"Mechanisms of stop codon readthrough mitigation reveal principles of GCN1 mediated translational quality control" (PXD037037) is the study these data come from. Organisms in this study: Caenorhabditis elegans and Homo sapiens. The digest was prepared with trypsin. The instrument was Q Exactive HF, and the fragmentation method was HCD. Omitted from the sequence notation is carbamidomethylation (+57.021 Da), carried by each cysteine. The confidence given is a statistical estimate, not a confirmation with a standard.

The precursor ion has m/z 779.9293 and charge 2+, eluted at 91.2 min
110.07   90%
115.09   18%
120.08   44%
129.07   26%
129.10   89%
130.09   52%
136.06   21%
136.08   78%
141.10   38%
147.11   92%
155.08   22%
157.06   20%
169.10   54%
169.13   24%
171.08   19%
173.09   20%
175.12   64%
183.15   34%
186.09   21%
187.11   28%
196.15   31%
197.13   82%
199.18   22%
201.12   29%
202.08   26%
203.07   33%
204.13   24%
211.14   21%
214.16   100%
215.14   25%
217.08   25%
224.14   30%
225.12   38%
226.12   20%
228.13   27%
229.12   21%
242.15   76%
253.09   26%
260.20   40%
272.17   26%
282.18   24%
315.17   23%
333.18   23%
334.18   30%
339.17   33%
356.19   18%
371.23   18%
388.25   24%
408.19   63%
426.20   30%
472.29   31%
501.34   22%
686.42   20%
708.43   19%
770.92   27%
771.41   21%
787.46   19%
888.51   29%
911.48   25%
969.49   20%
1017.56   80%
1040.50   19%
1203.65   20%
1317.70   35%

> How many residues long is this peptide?
14 residues long.

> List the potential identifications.
QLNSVETTNALQLK
ID confidence: 99%

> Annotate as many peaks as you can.
- 129.10: y1-H2O
- 130.09: y1-NH3
- 147.11: y1
- 214.16: a2
- 224.14: b2-H2O
- 225.12: b2-NH3
- 242.15: b2
- 260.20: y2
- 315.17: internal-LNS
- 339.17: b3-NH3
- 356.19: b3
- 371.23: y3-NH3
- 388.25: y3
- 426.20: b4-NH3
- 501.34: y4
- 686.42: y6
- 770.92: precursor-H2O++
- 771.41: precursor-NH3++
- 787.46: y7
- 888.51: y8
- 1017.56: y9
- 1040.50: b10-H2O
- 1203.65: y11
- 1317.70: y12